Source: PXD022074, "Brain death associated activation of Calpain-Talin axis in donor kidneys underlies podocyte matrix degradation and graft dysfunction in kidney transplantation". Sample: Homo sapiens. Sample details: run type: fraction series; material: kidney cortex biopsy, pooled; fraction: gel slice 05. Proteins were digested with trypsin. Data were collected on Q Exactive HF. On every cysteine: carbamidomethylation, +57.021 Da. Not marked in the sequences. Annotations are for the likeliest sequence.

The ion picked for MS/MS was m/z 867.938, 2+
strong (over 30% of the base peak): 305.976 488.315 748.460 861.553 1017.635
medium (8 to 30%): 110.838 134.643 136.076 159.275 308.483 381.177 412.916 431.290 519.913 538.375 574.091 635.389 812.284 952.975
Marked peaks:
488.315	y4
635.389	y5 +F
748.460	y6 +L
861.553	y7 +I
1017.635	y9 +GV
Candidates, best first:
- DDDSGNNGVILFSILR: very likely, 90%
Molecular formula: C74H119N21O27
Share of listed intensity explained: 37%
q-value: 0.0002
Source protein: Cadherin-related family member 2 (CDHR2, Q9BYE9)
Protein positions: 955-970
Neutral mass: 1733.861 Da